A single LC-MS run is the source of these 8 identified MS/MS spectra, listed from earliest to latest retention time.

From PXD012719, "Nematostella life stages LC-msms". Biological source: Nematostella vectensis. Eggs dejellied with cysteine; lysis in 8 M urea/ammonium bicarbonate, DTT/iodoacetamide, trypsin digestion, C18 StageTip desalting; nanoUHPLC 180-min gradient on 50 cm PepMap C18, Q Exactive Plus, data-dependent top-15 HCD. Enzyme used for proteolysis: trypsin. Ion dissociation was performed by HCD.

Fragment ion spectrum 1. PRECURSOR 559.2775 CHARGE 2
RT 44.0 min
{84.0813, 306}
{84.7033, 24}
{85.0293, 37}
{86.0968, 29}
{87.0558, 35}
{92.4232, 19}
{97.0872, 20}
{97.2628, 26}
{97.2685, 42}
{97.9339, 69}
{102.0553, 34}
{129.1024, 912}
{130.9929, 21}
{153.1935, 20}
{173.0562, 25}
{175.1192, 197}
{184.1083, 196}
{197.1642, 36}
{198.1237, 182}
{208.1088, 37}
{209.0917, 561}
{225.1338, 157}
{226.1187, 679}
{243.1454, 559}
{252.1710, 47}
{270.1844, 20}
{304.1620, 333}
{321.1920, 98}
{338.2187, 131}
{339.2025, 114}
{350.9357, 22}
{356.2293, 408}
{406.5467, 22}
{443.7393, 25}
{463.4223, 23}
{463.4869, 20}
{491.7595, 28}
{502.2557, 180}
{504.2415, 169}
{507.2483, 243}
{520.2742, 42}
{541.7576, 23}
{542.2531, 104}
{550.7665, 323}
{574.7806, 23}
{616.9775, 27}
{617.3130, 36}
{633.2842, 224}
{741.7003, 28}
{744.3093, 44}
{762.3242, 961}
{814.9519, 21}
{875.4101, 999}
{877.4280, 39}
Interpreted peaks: 175.12 y1, 304.16 y2, 504.24 y4, 633.28 y5, 762.32 y6, 875.41 y7, 502.26 y8++, 243.15 b2, 356.23 b3, 744.31 y6-H2O, 225.13 b2-H2O, 226.12 b2-NH3, 338.22 b3-H2O, 339.20 b3-NH3, 87.06 a1, 550.77 prec-NH3++, 84.08 K-NH3 immonium, 86.10 L/I immonium, 102.06 E immonium
Proposed peptides:
1. NKIEEAEER | 99%
Elemental formula: C45H76N14O19
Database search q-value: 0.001
Neutral mass: 1116.540 Da

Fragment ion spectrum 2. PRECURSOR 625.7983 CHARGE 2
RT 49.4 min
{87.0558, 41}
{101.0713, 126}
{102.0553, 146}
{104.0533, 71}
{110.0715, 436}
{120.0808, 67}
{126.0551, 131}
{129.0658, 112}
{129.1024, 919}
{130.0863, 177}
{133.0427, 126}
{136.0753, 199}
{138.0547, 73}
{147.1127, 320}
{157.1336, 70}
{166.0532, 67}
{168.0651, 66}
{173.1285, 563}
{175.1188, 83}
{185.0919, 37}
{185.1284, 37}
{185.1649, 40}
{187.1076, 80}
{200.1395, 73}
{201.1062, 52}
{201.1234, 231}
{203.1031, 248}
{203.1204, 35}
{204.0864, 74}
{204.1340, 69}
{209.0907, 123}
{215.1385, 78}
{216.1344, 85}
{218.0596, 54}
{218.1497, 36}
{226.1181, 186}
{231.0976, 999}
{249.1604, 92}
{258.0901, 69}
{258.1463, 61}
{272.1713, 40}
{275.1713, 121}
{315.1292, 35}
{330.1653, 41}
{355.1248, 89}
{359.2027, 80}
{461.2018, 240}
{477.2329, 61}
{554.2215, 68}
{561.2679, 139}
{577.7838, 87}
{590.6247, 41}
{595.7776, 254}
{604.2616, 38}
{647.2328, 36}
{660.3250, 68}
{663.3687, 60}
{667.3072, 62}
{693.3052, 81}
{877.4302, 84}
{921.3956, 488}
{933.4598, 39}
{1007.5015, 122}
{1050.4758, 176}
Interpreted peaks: 175.12 y1, 272.17 y2, 359.20 y3, 561.27 y5, 660.33 y6, 1050.48 y10, 201.12 b2, 173.13 a2, 102.06 E immonium
Proposed peptides:
1. SISSSEVSDSPR | 99%
Elemental formula: C49H83N15O23
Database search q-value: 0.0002
Neutral mass: 1249.582 Da

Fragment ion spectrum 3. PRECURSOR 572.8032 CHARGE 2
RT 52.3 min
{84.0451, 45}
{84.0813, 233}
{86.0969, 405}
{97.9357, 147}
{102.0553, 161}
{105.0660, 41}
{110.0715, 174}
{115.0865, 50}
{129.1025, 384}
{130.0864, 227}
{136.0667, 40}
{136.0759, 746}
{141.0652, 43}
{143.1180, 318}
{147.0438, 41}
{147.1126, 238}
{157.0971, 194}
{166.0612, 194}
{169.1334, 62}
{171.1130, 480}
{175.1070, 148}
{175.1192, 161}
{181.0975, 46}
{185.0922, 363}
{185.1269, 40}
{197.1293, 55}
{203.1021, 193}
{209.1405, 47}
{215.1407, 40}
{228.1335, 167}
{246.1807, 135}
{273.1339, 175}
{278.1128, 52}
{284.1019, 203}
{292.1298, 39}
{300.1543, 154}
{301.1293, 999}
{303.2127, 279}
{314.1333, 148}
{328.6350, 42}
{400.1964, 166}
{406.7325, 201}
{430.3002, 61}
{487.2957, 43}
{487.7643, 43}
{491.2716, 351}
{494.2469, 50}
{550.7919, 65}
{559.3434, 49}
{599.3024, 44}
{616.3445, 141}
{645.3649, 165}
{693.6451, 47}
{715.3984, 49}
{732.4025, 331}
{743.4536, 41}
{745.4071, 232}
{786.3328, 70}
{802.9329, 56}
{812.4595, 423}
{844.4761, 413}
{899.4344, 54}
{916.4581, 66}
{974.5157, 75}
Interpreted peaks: 147.11 y1, 246.18 y2, 430.30 y4, 559.34 y5, 745.41 y7, 844.48 y8, 491.27 y9++, 301.13 b2, 400.20 b3, 786.33 b7, 129.10 y1-H2O, 130.09 y1-NH3, 273.13 a2, 143.12 int. VA-CO, 171.11 int. VA, 185.13 int. AL, 84.05 E-H2O immonium, 84.08 K-NH3 immonium, 86.10 L/I immonium, 102.06 E immonium, 110.07 H immonium, 136.08 Y immonium
Proposed peptides:
1. YHVADEALVK | 99%
Elemental formula: C52H81N13O16
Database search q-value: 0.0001
Neutral mass: 1143.592 Da

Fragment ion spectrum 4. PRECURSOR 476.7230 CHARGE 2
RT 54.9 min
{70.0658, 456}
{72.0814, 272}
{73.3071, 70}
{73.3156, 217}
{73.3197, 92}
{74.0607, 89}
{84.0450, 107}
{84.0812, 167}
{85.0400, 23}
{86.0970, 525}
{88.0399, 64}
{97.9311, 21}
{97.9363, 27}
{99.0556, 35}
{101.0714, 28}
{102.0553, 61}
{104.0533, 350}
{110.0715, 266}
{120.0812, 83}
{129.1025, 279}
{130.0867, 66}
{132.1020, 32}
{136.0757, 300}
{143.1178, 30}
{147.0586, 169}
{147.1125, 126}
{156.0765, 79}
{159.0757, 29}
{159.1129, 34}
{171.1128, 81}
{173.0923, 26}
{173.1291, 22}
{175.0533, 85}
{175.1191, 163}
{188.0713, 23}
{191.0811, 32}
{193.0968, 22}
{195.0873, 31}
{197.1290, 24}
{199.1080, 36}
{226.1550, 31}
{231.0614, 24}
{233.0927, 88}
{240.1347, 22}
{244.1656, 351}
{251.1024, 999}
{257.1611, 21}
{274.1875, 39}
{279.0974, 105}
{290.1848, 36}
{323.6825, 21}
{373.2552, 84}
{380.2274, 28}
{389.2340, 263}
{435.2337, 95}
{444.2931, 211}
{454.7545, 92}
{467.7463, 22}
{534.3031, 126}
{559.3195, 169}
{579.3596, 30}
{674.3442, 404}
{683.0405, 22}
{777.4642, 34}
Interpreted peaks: 175.12 y1, 274.19 y2, 373.26 y3, 444.29 y4, 559.32 y5, 674.34 y6, 279.10 b2, 257.16 y2-NH3, 88.04 a1, 251.10 a2, 72.08 V immonium, 136.08 Y immonium
Proposed peptides:
1. DYDDAVVR | 99%
Elemental formula: C40H61N11O16
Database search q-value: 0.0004
Neutral mass: 951.431 Da

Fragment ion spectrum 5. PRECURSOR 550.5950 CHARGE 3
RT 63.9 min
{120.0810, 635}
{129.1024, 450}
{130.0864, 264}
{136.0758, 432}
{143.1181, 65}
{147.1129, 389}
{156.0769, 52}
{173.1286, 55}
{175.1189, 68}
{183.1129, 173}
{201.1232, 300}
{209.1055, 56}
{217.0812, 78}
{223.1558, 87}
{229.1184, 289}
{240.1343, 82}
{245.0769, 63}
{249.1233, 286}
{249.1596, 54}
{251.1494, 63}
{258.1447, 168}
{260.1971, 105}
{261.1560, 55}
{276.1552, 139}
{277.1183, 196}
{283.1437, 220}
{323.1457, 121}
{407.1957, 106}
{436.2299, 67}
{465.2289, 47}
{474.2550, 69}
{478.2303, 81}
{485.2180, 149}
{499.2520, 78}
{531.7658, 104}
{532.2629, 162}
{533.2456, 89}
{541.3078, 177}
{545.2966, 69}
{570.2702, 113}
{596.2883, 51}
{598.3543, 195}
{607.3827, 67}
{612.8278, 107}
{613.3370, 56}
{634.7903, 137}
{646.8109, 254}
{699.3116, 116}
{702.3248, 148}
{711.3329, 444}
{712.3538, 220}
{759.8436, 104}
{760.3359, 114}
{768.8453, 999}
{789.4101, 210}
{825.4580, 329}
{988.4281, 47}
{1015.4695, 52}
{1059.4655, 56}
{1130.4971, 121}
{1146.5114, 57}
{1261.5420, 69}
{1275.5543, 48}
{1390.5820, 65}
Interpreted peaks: 147.11 y1, 276.16 y2, 407.20 y3, 478.23 y4, 474.26 y8++, 531.77 y9++, 596.29 y10++, 646.81 y11++, 711.33 y12++, 768.85 y13++, 229.12 b2, 988.43 b8, 129.10 y1-H2O, 130.09 y1-NH3, 258.14 y2-H2O, 702.32 y12-H2O++, 759.84 y13-H2O++, 760.34 y13-NH3++, 201.12 a2
Proposed peptides:
1. IDETEDRELAAMEK | 99%
Elemental formula: C67H112N18O28S
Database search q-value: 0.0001
Neutral mass: 1648.763 Da

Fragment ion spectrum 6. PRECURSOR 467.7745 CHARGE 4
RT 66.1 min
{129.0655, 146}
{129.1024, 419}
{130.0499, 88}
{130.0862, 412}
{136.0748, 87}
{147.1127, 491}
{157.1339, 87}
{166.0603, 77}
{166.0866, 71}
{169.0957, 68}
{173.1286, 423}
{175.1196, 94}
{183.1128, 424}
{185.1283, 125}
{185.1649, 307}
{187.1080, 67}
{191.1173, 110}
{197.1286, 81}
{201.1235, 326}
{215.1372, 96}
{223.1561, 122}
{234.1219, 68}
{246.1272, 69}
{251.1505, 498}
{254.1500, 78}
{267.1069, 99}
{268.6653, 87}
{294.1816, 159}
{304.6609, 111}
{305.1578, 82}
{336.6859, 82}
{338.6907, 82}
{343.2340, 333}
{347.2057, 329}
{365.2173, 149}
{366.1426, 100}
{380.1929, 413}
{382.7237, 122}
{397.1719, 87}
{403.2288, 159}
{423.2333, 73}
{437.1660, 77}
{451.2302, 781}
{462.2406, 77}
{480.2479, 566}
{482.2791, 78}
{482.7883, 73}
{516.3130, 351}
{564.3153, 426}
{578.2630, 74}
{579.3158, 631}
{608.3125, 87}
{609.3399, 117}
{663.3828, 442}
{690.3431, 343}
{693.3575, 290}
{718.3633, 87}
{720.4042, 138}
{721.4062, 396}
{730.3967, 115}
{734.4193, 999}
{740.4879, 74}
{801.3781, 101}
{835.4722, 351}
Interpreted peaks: 147.11 y1, 343.23 y3, 609.34 y5, 482.28 y8++, 251.15 b2, 608.31 b5, 304.66 b5++, 721.41 b6, 129.10 y1-H2O, 130.09 y1-NH3, 223.16 a2
Proposed peptides:
1. HLKNDIALLQLHEPVK | 90%
Elemental formula: C85H142N24O23
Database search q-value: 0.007
Neutral mass: 1867.069 Da

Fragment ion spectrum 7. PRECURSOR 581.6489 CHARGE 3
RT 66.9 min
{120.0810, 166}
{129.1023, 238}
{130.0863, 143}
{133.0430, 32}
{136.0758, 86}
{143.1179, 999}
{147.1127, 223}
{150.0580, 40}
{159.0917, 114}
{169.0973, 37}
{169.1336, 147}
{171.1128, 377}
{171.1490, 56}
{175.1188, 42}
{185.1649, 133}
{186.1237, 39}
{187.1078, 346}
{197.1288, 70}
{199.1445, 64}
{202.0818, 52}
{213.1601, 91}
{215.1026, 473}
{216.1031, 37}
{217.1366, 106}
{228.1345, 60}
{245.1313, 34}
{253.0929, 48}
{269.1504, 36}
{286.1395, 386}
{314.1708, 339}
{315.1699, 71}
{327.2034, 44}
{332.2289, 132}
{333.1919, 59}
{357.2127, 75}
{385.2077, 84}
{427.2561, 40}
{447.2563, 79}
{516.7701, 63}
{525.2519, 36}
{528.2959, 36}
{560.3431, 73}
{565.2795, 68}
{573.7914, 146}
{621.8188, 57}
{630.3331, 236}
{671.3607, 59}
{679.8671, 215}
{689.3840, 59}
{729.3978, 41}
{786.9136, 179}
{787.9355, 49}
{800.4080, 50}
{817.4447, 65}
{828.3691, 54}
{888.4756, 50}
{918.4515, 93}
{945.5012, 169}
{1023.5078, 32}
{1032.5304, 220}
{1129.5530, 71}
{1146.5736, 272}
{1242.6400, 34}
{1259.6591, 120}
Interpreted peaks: 147.11 y1, 332.23 y3, 447.26 y4, 560.34 y5, 689.38 y6, 817.44 y7, 888.48 y8, 945.50 y9, 1032.53 y10, 516.77 y10++, 1146.57 y11, 573.79 y11++, 1259.66 y12, 630.33 y12++, 679.87 y13++, 729.40 y14++, 786.91 y15++, 171.11 b2, 286.14 b3, 385.21 b4, 129.10 y1-H2O, 130.09 y1-NH3, 800.41 y7-NH3, 1129.55 y11-NH3, 565.28 y11-NH3++, 1242.64 y12-NH3, 621.82 y12-NH3++, 143.12 a2, 357.21 a4, 171.15 int. VV-CO, 185.16 int. VL-CO, 186.12 int. GK, 187.11 int. VD-CO, 199.14 int. VV, 202.08 int. NS, 213.16 int. VL, 215.10 int. VD, 228.13 int. LN, 314.17 int. VDV, 327.20 int. VLN, 427.26 int. DVVL
Proposed peptides:
1. AVDVVLNSGAQELDGKK | 99%
Elemental formula: C74H127N21O27
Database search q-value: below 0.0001
Neutral mass: 1741.925 Da

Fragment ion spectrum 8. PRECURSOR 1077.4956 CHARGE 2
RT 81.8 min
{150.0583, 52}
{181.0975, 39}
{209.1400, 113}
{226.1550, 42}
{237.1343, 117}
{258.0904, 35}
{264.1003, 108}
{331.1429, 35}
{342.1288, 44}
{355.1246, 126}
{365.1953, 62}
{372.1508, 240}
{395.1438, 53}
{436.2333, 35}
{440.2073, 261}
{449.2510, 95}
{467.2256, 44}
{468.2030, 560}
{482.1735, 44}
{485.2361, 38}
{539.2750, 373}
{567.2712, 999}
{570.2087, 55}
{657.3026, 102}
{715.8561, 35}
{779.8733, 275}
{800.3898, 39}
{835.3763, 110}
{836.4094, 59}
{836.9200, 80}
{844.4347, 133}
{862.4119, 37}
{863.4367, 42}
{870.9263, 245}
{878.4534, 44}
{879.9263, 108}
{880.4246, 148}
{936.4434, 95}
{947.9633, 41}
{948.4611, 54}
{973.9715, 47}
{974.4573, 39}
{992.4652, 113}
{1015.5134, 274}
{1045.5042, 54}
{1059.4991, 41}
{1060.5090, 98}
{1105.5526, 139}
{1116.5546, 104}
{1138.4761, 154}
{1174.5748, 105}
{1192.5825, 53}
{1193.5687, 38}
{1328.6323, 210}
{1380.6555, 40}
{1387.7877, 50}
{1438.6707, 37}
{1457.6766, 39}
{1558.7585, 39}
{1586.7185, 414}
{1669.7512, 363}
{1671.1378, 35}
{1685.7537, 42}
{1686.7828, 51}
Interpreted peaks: 844.43 y7, 1045.50 y9, 1116.55 y10, 1328.63 y12, 1457.68 y13, 1669.75 y15, 835.38 y15++, 372.15 b3, 485.24 b4, 355.12 b3-NH3, 467.23 b4-H2O, 468.20 b4-NH3, 342.13 int. PDE
Proposed peptides:
1. QDQLPDEPDASNPEALC(cam)VR | 90%
Elemental formula: C88H140N26O35S
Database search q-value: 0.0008
Neutral mass: 2152.977 Da